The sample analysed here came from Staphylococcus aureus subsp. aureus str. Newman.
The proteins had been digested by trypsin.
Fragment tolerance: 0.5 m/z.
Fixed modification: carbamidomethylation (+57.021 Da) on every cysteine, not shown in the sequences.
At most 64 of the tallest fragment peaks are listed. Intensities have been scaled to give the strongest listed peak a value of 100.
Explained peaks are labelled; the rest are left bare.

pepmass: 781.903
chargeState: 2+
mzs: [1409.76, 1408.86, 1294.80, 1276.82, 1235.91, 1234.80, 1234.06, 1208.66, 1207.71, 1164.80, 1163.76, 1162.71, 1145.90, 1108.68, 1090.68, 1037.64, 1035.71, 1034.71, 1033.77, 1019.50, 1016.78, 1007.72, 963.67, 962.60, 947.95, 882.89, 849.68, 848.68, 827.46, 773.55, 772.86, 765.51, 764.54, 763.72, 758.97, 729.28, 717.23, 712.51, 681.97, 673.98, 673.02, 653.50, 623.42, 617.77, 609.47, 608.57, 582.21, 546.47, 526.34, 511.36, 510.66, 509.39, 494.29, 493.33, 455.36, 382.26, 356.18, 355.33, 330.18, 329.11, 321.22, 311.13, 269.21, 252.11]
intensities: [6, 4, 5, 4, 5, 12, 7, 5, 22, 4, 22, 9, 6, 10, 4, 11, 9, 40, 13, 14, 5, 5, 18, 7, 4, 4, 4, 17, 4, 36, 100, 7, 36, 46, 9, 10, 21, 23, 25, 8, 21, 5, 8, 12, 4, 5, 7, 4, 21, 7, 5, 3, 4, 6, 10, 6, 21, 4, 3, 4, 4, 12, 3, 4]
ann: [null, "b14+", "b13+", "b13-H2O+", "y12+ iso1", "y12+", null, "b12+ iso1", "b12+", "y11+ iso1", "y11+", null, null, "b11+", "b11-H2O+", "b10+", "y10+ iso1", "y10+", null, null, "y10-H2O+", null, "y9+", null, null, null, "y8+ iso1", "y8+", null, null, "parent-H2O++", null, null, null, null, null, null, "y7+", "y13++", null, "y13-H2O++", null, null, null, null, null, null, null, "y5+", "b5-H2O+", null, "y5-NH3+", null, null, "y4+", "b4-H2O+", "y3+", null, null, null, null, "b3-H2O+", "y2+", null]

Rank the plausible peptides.
EAQAEADK(+8)SVAVSNK(+8)
Probability correct: 99%

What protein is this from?
Uncharacterized protein (NWMN_1631, A0A0H3KH29), residues 132 to 146.

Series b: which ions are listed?
b10, b11, b12, b13 and b14.

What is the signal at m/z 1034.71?
The signal at m/z 1034.71 corresponds to y10+, namely the last 10 residues (ADKSVAVSNK), charge 1+.